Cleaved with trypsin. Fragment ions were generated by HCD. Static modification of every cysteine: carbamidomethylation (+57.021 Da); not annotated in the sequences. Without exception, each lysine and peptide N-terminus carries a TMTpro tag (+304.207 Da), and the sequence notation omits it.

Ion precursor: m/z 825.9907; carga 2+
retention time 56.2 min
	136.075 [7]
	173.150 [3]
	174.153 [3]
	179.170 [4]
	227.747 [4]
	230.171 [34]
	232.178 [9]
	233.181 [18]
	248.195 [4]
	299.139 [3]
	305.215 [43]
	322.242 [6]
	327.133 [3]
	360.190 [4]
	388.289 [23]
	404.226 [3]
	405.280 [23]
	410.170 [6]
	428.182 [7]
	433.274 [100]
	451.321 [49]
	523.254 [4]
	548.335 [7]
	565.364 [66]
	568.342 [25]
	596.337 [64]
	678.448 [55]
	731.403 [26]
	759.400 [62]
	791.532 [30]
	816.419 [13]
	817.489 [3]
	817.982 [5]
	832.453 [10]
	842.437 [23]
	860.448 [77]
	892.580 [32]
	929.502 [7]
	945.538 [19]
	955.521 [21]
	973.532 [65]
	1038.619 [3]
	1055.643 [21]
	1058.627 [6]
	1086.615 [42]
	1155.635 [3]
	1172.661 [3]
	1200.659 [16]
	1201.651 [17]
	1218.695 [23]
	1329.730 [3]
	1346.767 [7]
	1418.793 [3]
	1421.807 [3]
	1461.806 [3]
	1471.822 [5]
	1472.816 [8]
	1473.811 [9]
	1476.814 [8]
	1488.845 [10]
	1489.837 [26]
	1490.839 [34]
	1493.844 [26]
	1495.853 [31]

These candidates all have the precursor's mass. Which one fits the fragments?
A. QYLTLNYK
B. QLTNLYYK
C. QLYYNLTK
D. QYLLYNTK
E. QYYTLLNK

QYYTLLNK, option E. Matching b and y ions: 6 for A, 4 for B, 4 for C, 6 for D and 14 for E.

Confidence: 0.99
Ion assignments:
imm Y 136.075
int. YY-CO 299.139
cleaved tag 305.215
int. YY 327.133
a1+ 405.280
int. YYT-H2O 410.170
int. YYT 428.182
b1+ 433.274
y1+ 451.321
y2-NH3+ 548.335
y2+ 565.364
a2+ 568.342
b2+ 596.337
y3+ 678.448
a3+ 731.403
b3+ 759.400
y4+ 791.532
a4+ 832.453
b4-H2O+ 842.437
b4+ 860.448
y5+ 892.580
a5+ 945.538
b5-H2O+ 955.521
b5+ 973.532
y6-NH3+ 1038.619
y6+ 1055.643
a6+ 1058.627
b6+ 1086.615
a7+ 1172.661
b7+ 1200.659
y7+ 1218.695